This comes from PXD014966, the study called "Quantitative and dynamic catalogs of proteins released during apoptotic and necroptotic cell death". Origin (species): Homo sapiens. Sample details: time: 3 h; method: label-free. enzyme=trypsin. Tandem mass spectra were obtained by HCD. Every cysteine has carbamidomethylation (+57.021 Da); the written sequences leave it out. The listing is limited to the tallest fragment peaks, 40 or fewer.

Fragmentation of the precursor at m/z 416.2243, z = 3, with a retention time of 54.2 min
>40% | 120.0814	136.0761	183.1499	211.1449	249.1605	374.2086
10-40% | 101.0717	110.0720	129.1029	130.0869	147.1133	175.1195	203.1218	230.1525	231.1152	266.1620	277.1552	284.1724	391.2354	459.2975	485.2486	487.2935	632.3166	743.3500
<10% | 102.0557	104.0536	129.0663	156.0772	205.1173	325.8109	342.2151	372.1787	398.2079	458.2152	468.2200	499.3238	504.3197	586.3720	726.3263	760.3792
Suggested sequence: PIYIQFSNHK (0.99)
Formula: C59H87N15O15
Error: +0.4 ppm
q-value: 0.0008
Organism: Homo sapiens
Residues the ladder does not order: P1-I2, S7-N8
Explained peaks: 101.0717 imm. Q, 110.0720 imm. H, 120.0814 imm. F, 129.1029 y1-H2O, 130.0869 y1-NH3, 136.0761 imm. Y, 147.1133 y1, 183.1499 a2, 211.1449 b2, 249.1605 int. IY-CO, 266.1620 y2-H2O, 277.1552 int. IY, 284.1724 y2, 372.1787 y6-NH3^2+, 374.2086 b3, 459.2975 a4, 468.2200 y4-NH3, 485.2486 y4, 487.2935 b4, 632.3166 y5, 743.3500 y6-NH3, 760.3792 y6